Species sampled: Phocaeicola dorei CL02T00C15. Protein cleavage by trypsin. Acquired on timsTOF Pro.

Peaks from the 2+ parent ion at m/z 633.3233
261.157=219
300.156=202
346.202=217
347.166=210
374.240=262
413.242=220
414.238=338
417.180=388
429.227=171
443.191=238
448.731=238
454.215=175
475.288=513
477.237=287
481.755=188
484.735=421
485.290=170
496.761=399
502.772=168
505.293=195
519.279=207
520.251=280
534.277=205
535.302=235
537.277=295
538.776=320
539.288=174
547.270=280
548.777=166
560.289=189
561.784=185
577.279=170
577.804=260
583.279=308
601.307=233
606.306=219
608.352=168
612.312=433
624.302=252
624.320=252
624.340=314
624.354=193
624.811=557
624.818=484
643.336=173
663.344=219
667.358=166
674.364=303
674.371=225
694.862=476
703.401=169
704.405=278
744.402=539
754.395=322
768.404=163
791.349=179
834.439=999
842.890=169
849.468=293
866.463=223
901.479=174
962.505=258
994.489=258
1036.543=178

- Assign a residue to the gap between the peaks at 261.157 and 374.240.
  A residue mass of 113.084, that of leucine or isoleucine (L/I), matches the observed gap of 113.083.

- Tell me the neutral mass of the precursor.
  1264.632 Da, calculated as (m/z − 1.00728) × 2.

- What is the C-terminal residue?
  K (lysine).

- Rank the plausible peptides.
  ATMQMDITINK, 0.90

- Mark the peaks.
  261.157 → y2
374.240 → y3
475.288 → y4
703.401 → y6
834.439 → y7
962.505 → y8
481.755 → y8^2
547.270 → y9^2
791.349 → b7
624.302 → precursor-H2O^2
624.811 → precursor-NH3^2

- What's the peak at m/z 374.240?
  The ion at m/z 374.240 is y3, corresponding to the last 3 residues (INK), charge 1+.

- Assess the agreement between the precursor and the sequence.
  With a calculated m/z of 633.3150, the error comes to +13.0 ppm.

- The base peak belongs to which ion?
  The ion y7 accounts for m/z 834.439: the last 7 residues (MDITINK), charge 1+.

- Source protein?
  DNA-directed RNA polymerase subunit alpha (rpoA, A0A076IVP8), residues 138 to 148.